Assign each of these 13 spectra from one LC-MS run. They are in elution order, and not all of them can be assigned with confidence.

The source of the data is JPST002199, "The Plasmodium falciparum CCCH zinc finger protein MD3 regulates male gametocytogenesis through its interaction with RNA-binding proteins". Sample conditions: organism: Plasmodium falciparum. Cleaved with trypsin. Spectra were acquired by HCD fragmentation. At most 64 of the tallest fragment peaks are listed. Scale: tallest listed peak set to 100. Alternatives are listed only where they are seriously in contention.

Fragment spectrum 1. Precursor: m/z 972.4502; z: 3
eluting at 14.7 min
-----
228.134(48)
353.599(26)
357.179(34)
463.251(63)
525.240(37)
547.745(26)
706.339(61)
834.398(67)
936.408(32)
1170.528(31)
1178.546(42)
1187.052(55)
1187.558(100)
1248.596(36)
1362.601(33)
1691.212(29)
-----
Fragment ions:
463.251: y4
706.339: y6
834.398: y7
1248.596: y11
1362.601: y12
1187.052: y21++
525.240: b5-H2O
936.408: b9-NH3
1178.546: b11-NH3
228.134: internal-VQ
357.179: internal-EVQ
1187.558: y21++ isotope
Best candidate: GEVQEPNQANKETQNNSNVQQDSQTK
Confidence: low, 60%

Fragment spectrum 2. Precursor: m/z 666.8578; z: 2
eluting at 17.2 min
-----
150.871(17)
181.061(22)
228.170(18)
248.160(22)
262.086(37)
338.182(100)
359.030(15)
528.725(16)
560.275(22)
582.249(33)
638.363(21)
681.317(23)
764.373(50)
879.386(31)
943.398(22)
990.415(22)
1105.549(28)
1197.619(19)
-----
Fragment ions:
248.160: y2
764.373: y7
1105.549: y10
228.170: b2
638.363: b6-H2O
Best candidate: VKNNISSDINTK
Confidence: high, 90%
Elemental formula: C55H97N17O21

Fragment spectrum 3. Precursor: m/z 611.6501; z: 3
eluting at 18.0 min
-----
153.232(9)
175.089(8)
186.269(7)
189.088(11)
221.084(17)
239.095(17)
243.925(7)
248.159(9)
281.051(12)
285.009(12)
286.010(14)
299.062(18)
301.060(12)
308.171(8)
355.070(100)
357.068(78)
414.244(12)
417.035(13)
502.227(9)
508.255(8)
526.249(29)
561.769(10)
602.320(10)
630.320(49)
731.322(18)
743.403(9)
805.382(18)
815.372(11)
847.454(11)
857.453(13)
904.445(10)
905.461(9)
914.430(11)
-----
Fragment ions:
847.454: y7
602.320: y10++
414.244: b4
630.320: b6
743.403: b7
857.453: b8
Best candidate: RASVSEINENVEETKK
Confidence: high, 90%
Elemental formula: C75H129N23O30

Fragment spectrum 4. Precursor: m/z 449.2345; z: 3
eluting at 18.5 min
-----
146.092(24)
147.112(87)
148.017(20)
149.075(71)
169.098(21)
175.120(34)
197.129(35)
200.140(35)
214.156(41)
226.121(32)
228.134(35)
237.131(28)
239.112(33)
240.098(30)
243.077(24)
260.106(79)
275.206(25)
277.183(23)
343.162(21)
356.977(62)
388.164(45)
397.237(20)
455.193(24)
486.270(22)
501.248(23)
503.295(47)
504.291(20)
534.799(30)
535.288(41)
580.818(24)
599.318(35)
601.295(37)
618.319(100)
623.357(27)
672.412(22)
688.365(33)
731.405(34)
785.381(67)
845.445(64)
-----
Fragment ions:
147.112: y1
275.206: y2
503.295: y4
618.319: y5
731.405: y6
845.445: y7
260.106: b2
388.164: b3
501.248: b4
486.270: y4-NH3
601.295: y5-NH3
534.799: y9-H2O++
535.288: y9-NH3++
599.318: y10-NH3++
243.077: b2-NH3
200.140: internal-IN-CO
228.134: internal-IN
343.162: internal-NID
Best candidate: MQQINIDNNKK
Confidence: very high, 99%
Elemental formula: C55H96N18O19S

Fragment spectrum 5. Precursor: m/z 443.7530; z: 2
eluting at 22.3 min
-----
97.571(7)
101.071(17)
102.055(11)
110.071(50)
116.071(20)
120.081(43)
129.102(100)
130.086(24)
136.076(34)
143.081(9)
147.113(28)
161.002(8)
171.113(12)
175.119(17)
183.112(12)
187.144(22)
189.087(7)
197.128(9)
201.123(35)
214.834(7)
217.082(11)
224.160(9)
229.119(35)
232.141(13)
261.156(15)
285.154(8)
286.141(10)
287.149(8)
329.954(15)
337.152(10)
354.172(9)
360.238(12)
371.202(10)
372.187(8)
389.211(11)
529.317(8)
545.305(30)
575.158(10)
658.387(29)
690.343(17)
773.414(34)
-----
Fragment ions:
147.113: y1
261.156: y2
389.211: y3
545.305: y5
658.387: y6
773.414: y7
229.119: b2
129.102: y1-H2O
130.086: y1-NH3
371.202: y3-H2O
372.187: y3-NH3
201.123: a2
285.154: internal-GVQ
286.141: internal-DLG
101.071: imm Q
Best candidate: IDLGVQNK
Confidence: very high, 99%
Elemental formula: C38H67N11O13

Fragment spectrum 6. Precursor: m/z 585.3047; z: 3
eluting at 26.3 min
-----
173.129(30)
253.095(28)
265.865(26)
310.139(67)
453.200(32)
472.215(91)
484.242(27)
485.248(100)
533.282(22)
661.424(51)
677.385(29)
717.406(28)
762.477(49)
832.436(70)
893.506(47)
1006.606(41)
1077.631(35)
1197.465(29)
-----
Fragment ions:
661.424: y6
762.477: y7
893.506: y8
1006.606: y9
1077.631: y10
Best candidate: AGDGTSSTALMTATLTKK
Confidence: low, 45%
Close rivals: AGDGTSSTALMTATITKK [low, 45%]

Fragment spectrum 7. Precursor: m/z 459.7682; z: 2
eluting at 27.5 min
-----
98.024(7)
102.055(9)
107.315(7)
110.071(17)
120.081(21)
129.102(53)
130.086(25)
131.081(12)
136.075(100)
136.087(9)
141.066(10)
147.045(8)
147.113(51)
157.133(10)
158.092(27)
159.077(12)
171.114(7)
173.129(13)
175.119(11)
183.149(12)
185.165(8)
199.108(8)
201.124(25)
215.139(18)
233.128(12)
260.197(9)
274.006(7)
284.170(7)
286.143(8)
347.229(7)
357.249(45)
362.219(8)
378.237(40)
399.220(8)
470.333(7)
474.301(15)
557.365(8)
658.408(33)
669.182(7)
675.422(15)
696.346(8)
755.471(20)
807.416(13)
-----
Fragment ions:
147.113: y1
260.197: y2
357.249: y3
470.333: y4
557.365: y5
658.408: y6
755.471: y7
378.237: y7++
129.102: y1-H2O
130.086: y1-NH3
233.128: a2
171.114: internal-PT-CO
173.129: internal-SI-CO
199.108: internal-PT
201.124: internal-SI
136.075: imm Y
Best candidate: YPTSIPIK
Confidence: very high, 99%
Elemental formula: C44H71N9O12

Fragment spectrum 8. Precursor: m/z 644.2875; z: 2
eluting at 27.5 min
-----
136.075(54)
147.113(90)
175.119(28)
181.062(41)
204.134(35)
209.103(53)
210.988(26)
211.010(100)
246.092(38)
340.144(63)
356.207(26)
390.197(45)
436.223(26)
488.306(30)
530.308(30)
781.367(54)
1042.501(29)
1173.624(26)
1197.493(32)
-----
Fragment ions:
147.113: y1
204.134: y2
390.197: y4
781.367: y7
1042.501: y9
246.092: b2
136.075: imm Y
Best candidate: MNNFDYIGEGK
Confidence: very high, 99%
Elemental formula: C56H82N14O19S

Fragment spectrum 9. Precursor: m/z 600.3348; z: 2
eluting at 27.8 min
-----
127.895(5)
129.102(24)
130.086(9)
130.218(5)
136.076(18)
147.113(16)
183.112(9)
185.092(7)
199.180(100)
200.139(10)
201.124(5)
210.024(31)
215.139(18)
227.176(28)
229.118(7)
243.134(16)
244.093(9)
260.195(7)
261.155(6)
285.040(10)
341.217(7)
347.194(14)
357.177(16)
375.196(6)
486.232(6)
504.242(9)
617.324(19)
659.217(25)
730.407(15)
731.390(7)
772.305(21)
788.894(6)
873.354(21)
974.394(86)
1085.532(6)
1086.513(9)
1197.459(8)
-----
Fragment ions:
147.113: y1
261.155: y2
375.196: y3
504.242: y4
617.324: y5
730.407: y6
243.134: b2
357.177: b3
129.102: y1-H2O
130.086: y1-NH3
486.232: y4-H2O
215.139: a2
341.217: internal-NLI
Best candidate: IENLIIENNK
Confidence: very high, 99%
Elemental formula: C52H90N14O18

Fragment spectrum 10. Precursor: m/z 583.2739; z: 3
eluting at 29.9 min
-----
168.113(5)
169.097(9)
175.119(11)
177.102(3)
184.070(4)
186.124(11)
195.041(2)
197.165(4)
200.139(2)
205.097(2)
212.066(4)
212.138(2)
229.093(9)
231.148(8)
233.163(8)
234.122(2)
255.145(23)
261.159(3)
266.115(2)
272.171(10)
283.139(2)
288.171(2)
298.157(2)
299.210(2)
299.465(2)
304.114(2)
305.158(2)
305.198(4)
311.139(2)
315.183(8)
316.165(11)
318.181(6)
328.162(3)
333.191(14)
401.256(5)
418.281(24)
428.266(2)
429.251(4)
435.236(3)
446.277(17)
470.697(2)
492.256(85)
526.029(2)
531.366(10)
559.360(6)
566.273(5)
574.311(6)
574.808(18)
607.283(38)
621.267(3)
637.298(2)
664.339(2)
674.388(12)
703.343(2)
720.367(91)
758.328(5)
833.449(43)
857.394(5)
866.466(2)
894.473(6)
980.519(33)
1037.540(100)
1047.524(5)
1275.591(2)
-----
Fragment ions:
621.267: y5
311.139: y5++
758.328: y6
857.394: y7
637.298: y11++
229.093: b2
328.162: b3
212.066: b2-NH3
Best candidate: NNVFSDTIVHNMNDK
Confidence: high, 90%
Elemental formula: C73H114N22O26S
Another precursor seems to contribute: KGFILDGYPR/2 at m/z 583.32, with y1 175.119, b2 186.124, y2 272.171, b3 333.191, y3 435.236, b4 446.277, y4 492.256, b5 559.360, y5 607.283, b6 674.388, y6 720.367, y7 833.449, b8 894.473, y8 980.519, y9 1037.540

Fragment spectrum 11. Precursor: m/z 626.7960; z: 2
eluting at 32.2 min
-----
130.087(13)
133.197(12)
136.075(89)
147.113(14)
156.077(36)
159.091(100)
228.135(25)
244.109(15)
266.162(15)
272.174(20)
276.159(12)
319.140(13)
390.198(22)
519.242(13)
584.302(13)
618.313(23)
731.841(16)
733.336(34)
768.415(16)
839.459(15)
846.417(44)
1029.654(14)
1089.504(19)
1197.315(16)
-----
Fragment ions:
147.113: y1
276.159: y2
390.198: y3
519.242: y4
618.313: y5
733.336: y6
846.417: y7
1089.504: y9
130.087: y1-NH3
244.109: internal-GW
136.075: imm Y
159.091: imm W
Best candidate: YGWLDVENEK
Confidence: very high, 99%
Elemental formula: C57H81N13O19

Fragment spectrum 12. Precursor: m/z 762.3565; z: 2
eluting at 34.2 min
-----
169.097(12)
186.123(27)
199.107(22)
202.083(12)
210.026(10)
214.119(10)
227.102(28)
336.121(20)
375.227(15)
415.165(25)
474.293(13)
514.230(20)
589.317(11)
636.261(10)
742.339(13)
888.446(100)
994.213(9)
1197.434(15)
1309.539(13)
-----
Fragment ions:
375.227: y3
474.293: y4
589.317: y5
888.446: y8
336.121: b3
636.261: b6
169.097: internal-PA
186.123: internal-NV-CO
202.083: internal-SN
214.119: internal-NV
415.165: internal-PAMD
514.230: internal-PAMDV
Best candidate: DGYSNVPAMDVLDK
Confidence: high, 90%
Elemental formula: C65H102N16O24S

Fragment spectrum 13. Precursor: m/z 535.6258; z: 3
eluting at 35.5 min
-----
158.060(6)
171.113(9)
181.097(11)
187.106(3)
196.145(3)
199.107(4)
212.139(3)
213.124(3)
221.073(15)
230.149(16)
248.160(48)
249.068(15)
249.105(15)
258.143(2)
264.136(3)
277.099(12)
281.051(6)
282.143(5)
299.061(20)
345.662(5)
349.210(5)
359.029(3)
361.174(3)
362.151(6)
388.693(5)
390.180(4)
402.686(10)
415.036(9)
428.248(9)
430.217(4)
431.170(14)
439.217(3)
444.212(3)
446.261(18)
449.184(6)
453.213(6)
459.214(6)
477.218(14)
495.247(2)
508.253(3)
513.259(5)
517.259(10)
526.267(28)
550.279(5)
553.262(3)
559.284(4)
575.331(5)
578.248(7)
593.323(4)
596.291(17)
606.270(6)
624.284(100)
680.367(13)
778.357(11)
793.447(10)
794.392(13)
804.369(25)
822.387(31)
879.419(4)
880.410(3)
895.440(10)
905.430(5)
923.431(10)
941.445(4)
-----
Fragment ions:
575.331: y5
553.262: b5
345.662: b6++
804.369: b7
402.686: b7++
559.284: b10++
258.143: y2-H2O
550.279: b10-H2O++
Best candidate: [-17.0265]-QLQEAHNLISVLEK
Confidence: high, 90%
Elemental formula: C71H117N19O23